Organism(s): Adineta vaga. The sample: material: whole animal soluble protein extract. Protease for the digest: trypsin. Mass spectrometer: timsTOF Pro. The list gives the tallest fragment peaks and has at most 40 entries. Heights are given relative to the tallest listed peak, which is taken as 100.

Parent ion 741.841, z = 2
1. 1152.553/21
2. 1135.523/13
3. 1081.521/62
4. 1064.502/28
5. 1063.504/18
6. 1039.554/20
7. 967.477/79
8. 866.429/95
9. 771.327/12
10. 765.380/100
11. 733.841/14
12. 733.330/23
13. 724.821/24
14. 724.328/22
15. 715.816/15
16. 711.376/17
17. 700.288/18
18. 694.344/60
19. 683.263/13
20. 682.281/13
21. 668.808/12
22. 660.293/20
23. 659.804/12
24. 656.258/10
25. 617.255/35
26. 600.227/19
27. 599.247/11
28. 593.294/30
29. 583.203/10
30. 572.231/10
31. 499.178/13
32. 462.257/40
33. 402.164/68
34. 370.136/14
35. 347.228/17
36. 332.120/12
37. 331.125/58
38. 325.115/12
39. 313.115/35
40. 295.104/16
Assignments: {"y3": 347.228, "y4": 462.257, "y5": 593.294, "y6": 694.344, "y7": 765.380, "y8": 866.429, "y9": 967.477, "y10": 1081.521, "y11": 1152.553, "b3": 331.125, "b4": 402.164, "b6": 617.255, "y10-H2O": 1063.504, "y10-NH3": 1064.502, "y11-NH3": 1135.523, "y13-NH3(2+)": 668.808, "b3-H2O": 313.115, "b5-NH3": 499.178, "b6-H2O": 599.247, "b6-NH3": 600.227, "b7-H2O": 700.288, "b8-H2O": 771.327, "precursor-NH3(2+)": 733.330}
Best candidate: (+42.01)-SSNANTTATMDSIK [99%]
Modifications: acetylation on the N-terminus
Molecular formula: C58H99N17O26S
Matched intensity: 77%
Cleavages seen: 9 of 13
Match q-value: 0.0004
Order not fixed by the main ion series: S1-N3, S12-K14